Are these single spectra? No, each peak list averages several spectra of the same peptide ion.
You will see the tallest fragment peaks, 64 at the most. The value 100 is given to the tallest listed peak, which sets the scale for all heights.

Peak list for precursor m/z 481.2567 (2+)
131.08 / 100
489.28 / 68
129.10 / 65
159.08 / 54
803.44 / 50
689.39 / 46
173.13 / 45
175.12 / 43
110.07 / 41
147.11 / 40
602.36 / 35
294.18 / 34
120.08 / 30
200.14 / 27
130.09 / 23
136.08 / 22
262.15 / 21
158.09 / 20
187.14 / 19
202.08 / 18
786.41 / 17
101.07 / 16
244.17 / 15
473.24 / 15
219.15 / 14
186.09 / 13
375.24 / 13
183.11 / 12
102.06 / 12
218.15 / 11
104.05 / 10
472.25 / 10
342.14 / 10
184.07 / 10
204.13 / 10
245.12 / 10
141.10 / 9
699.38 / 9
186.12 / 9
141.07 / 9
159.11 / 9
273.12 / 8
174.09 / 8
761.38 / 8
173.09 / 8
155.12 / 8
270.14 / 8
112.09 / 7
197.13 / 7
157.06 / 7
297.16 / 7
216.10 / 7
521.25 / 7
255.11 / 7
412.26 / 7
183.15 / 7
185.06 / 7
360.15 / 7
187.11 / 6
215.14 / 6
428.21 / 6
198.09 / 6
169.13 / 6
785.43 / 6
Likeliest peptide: SANSINISR
Est. probability: 99%
Formula: C38H68N14O15
Calculated monoisotopic mass: 960.4989 Da
Matched intensity: 50%
Bond coverage: 7 of 8
Protein's organism: Escherichia coli
Order not shown by the fragments: S1-A2
Annotation: y(1) +R 175.12, y(2) +S 262.15, y(3) +I 375.24, y(4) +N 489.28, y(5) +I 602.36, y(6) +S 689.39, y(7) +N 803.44, b(2) +SA 159.08, b(3) +N 273.12, b(4) +S 360.15, b(5) +I 473.24, y(1)-17 158.09, y(7)-18 785.43, y(7)-17 786.41, b(2)-18 141.07, b(3)-18 255.11, b(4)-18 342.14, a(2) 131.08, a(3) 245.12, precursor-18^2 472.25, internal NS-28 174.09, internal NS-18 184.07, internal AN 186.09, internal NS 202.08, R-17 immonium 112.09

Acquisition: organism=Escherichia coli. The fragmentation method was HCD.